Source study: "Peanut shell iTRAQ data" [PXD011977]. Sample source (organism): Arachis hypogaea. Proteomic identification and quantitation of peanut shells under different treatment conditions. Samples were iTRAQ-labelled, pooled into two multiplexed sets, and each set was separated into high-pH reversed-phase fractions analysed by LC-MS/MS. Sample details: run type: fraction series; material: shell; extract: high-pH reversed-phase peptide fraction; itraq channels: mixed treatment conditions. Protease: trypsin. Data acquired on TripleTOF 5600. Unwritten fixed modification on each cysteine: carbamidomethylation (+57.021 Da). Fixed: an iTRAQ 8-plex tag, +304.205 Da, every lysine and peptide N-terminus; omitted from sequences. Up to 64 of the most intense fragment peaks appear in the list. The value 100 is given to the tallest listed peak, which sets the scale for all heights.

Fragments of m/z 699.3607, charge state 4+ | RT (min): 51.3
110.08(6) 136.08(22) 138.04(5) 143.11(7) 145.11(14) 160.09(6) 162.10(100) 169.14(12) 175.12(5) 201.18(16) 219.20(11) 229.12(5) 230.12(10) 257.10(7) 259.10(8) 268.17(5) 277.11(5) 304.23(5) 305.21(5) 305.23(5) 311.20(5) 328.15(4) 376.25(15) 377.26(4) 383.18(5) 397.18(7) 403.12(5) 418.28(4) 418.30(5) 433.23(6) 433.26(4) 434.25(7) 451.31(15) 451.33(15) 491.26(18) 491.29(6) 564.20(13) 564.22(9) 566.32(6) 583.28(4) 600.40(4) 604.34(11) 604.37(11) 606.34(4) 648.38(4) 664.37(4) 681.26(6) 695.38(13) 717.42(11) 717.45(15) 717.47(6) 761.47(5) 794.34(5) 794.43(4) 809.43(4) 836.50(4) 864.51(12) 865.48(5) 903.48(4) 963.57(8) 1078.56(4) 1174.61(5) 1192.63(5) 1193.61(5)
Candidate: ADLLFVDNPVGTGYSFVEDK
Confidence: 0.90
Calculated monoisotopic mass: 2793.4686 Da | Mass error: -19.6 ppm | Matched intensity: 17% | Measured neutral mass: 2793.414 Da | Order not fixed by the main ion series: D2-L3, D7-N8, P9-V17, E18-D19
Matched peaks:
717.45,b4
376.25,b1
451.33,y1
695.38,y3
864.51,b5
604.37,b3
963.57,b6
1192.63,b8
1174.61,y7-NH3